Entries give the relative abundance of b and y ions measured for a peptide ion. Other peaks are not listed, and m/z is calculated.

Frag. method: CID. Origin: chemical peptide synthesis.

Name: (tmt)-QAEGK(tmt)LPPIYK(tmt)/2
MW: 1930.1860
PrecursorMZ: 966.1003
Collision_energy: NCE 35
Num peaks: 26
358.229 7 b1
376.276 8 y1
429.266 4 b2
539.339 13 y2
543.340 2 b6²⁺
558.308 10 b3
591.866 3 b7²⁺
615.330 4 b4
652.423 4 y3
687.450 15 y8²⁺
696.934 6 b9²⁺
749.476 11 y4
751.971 2 y9²⁺
778.466 7 b10²⁺
787.490 11 y10²⁺
846.529 100 y5
959.613 4 y6
972.588 28 b5
1085.672 68 b6
1182.725 2 b7
1316.871 2 y7
1373.892 15 y8
1392.861 15 b9
1502.935 4 y9
1555.925 11 b10
1573.972 5 y10

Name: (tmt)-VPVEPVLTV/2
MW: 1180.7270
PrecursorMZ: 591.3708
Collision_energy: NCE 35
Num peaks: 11
219.134 41 y2
329.239 14 b1
332.218 23 y3
426.291 32 b2
525.360 14 b3
528.339 64 y5
654.402 82 b4
657.382 9 y6
850.524 64 b6
853.503 18 y8
963.608 100 b7

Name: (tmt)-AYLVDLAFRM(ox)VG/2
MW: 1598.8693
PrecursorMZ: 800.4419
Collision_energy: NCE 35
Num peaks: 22
301.207 10 b1
462.734 2 y8²⁺
464.271 16 b2
478.244 3 y4
568.810 2 y10²⁺
577.355 19 b3
625.313 11 y5
639.874 37 b9²⁺
650.342 4 y11²⁺
676.423 20 b4
696.350 11 y6
713.392 16 b10²⁺
762.926 100 b11²⁺
809.434 38 y7
904.534 11 b6
924.461 11 y8
975.571 23 b7
1023.529 9 y9
1122.640 11 b8
1136.613 5 y10
1278.741 1 b9
1299.677 7 y11

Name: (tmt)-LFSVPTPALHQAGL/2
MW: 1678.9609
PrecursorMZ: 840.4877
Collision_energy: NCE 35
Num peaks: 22
343.254 4 b1
388.219 2 y4
490.323 7 b2
525.278 13 y5
577.355 11 b3
638.362 6 y6
646.882 22 b10²⁺
676.423 40 b4
709.399 1 y7
710.911 100 b11²⁺
746.430 80 b12²⁺
773.476 6 b5
774.940 46 b13²⁺
806.452 20 y8
874.524 24 b6
1004.552 21 y10
1042.613 15 b8
1103.621 2 y11
1155.698 39 b9
1190.653 3 y12
1292.756 10 b10
1337.721 4 y13

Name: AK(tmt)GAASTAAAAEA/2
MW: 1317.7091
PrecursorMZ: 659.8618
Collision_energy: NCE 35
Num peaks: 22
290.135 1 y3
361.172 4 y4
429.302 4 b2
432.209 39 y5
444.261 2 b8²⁺
479.780 6 b9²⁺
486.324 3 b3
503.246 3 y6
515.298 19 b10²⁺
550.817 25 b11²⁺
557.361 4 b4
604.294 2 y7
615.338 100 b12²⁺
624.343 40 y12²⁺
628.398 42 b5
715.430 3 b6
762.363 1 y9
816.478 3 b7
887.515 5 b8
958.552 6 b9
1029.589 4 b10
1100.626 4 b11

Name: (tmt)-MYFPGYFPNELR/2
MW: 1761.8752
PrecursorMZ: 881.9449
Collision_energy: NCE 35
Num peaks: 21
288.203 10 y2
361.211 20 b1
524.274 43 b2
531.289 2 y4
546.777 2 y9²⁺
620.311 2 y10²⁺
628.341 21 y5
671.342 58 b3
768.395 3 b4
775.410 13 y6
825.417 6 b5
938.473 4 y7
988.480 19 b6
995.495 8 y8
1092.547 100 y9
1135.548 27 b7
1239.616 32 y10
1346.644 1 b9
1402.679 26 y11
1475.687 15 b10
1588.771 7 b11

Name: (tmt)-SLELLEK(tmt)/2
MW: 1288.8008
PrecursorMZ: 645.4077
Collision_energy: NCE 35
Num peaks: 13
317.202 30 b1
376.276 67 y1
430.286 26 b2
487.310 7 y6²⁺
505.318 55 y2
559.329 100 b3
618.402 59 y3
672.413 58 b4
731.486 74 y4
785.497 52 b5
860.529 42 y5
914.540 59 b6
973.613 32 y6

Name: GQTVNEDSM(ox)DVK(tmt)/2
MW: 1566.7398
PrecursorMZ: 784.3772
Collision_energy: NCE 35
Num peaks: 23
287.135 6 b3
376.276 96 y1
386.203 3 b4
475.344 26 y2
500.246 4 b5
590.371 37 y3
591.779 9 y8²⁺
629.289 7 b6
641.313 22 y9²⁺
691.837 45 y10²⁺
737.406 15 y4
744.316 19 b7
755.866 4 y11²⁺
824.439 46 y5
831.348 2 b8
939.465 62 y6
978.383 10 b9
1068.508 47 y7
1093.410 13 b10
1182.551 100 y8
1192.479 58 b11
1281.619 7 y9
1382.667 3 y10

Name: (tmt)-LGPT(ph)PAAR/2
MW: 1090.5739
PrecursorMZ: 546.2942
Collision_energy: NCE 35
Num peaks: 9
175.119 1 y1
246.156 2 y2
343.254 1 b1
400.276 2 b2
414.246 26 y4
497.328 100 b3
678.343 4 b4
749.334 1 y7
917.469 1 b7